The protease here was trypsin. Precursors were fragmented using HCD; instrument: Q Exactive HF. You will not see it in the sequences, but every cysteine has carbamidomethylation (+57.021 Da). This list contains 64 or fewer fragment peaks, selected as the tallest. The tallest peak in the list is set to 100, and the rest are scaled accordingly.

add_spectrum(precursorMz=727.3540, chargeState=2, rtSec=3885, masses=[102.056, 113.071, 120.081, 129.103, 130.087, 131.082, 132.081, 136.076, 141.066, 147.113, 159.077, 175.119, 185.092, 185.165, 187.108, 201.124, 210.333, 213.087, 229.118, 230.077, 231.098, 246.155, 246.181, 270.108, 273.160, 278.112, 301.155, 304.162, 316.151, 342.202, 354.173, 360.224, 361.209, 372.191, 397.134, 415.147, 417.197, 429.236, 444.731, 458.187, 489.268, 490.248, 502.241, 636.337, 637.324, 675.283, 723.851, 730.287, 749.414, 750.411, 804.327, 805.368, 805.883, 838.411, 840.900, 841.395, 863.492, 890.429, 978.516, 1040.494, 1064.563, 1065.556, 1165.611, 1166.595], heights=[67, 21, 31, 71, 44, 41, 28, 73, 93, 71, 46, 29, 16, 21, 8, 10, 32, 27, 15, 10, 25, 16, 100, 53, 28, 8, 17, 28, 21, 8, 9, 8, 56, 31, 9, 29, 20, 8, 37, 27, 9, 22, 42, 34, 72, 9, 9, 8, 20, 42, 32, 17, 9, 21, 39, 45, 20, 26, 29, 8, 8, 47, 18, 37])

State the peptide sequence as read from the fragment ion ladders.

The precursor m/z of 727.3540 at charge 2+ translates to a neutral mass of 1452.693 Da.

Here is the y series, read from the C-terminus and starting from water plus a proton (19.018):
y1 147.113: +128.095 = K
y2 246.181: +99.068 = V
y3 361.209: +115.028 = a mass that would fit D
y4 490.248: +129.039 = E
y5 637.324: +147.076 = F
y6 750.411: +113.087 = L/I
y7 863.492: +113.081 = L/I
y8 978.516: +115.024 = D
y9 1065.556: +87.040 = S
y10 1166.595: +101.039 = T
Remaining mass between the last y ion and MH+: 287.11 = a gap, not read here

From these steps alone: (287.11 Da)TSDLLFE(115.028 Da)VK. I and L are not distinguished.

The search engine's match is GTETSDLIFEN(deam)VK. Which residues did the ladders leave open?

Gap 287.11 -> GTE (287.112)
Gap 115.028 -> N(deam) (115.027)
The peptide's calculated mass is 1452.698 Da.

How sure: confident, 98%
Explained peaks: 246.181 (y2+); 141.066 (b2-H2O+); 637.324 (y5+); 129.103 (y1-H2O+); 147.113 (y1+); 102.056 (Imm-E); 361.209 (y3+); 270.108 (b3-H2O+); 1065.556 (y9+); 159.077 (b2+); 130.087 (y1-NH3+); 750.411 (y6+); 131.082 (a2+); 1166.595 (y10+); 120.081 (Imm-F); 978.516 (y8+); 213.087 (internal-TE-H2O); 458.187 (b5-H2O+); 231.098 (internal-TE); 490.248 (y4+); 316.151 (internal-SDL); 863.492 (y7+); 417.197 (internal-TSDL); 229.118 (internal-DL); 201.124 (internal-DL-CO); 342.202 (internal-DLI); 429.236 (internal-SDLI)